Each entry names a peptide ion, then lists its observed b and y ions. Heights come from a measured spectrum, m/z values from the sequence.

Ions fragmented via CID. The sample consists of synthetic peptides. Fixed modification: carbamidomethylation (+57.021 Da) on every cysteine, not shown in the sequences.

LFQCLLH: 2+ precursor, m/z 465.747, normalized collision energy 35
156.077  5 (y1)
261.160  38 (b2)
269.161  6 (y2)
271.641  2 (y4(2+))
335.671  22 (y5(2+))
382.245  6 (y3)
389.218  11 (b3)
409.205  27 (y6(2+))
542.276  33 (y4)
549.249  3 (b4)
662.333  5 (b5)
670.334  100 (y5)
775.417  5 (b6)
817.403  8 (y6)

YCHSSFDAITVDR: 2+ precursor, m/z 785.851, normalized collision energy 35
290.146  2 (y2)
324.101  3 (b2)
389.214  2 (y3)
461.160  13 (b3)
490.262  18 (y4)
548.192  7 (b4)
603.346  5 (y5)
624.304  100 (y11(2+))
635.224  5 (b5)
674.383  28 (y6)
704.320  14 (y12(2+))
789.410  2 (y7)
897.320  14 (b7)
936.479  21 (y8)
968.357  5 (b8)
1023.511  37 (y9)
1081.441  18 (b9)
1110.543  56 (y10)
1182.488  3 (b10)
1247.601  26 (y11)
1281.557  4 (b11)
1396.584  6 (b12)

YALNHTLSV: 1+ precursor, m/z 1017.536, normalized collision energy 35
318.202  1 (y3)
556.309  12 (y5)
599.294  22 (b5)
670.352  11 (y6)
700.341  57 (b6)
783.436  10 (y7)
813.425  100 (b7)
854.473  3 (y8)
900.457  59 (b8)